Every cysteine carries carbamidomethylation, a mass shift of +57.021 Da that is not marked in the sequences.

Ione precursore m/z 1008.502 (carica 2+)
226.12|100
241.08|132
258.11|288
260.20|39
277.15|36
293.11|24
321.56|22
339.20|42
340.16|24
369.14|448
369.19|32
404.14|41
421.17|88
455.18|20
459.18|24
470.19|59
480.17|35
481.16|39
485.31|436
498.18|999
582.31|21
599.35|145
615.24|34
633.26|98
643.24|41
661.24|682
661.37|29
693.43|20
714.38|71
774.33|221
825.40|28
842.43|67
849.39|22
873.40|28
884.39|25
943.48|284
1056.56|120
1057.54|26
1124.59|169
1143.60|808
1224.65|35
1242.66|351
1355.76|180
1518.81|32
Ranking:
- (-17.03)-QEQEYLVSLTQDNPQIK (99%)
Formula: C88H138N22O32
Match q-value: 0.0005
Protein match: NAD(P)H-quinone oxidoreductase subunit N (ndhN, B1XK97)
Residues whose order the peaks leave open: Q1-E2, P14-Q15, I16-K17
Ion assignments:
- int(PQ), 226.12
- b2, 241.08
- int(EQ), 258.11
- y2, 260.20
- int(YL), 277.15
- int(EY), 293.11
- int(PQI), 339.20
- int(NPQ), 340.16
- b3, 369.14
- int(QEY), 421.17
- int(QDNP), 455.18
- int(TQDN), 459.18
- a4, 470.19
- b4-H2O, 480.17
- b4-NH3, 481.16
- y4, 485.31
- b4, 498.18
- y5, 599.35
- b5-H2O, 643.24
- b5, 661.24
- y6, 714.38
- b6, 774.33
- y7-NH3, 825.40
- y7, 842.43
- b7, 873.40
- y8, 943.48
- y9, 1056.56
- y10, 1143.60
- y11-H2O, 1224.65
- y11, 1242.66
- y12, 1355.76
- y13, 1518.81

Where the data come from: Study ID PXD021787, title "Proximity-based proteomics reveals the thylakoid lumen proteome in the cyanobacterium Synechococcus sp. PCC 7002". The study's record names Synechococcus sp. and Picosynechococcus sp. PCC 7002. The protease here was trypsin. Analysis was carried out on Q Exactive HF-X. Multiply charged fragments may be listed at their singly charged m/z, since the data were charge-deconvoluted.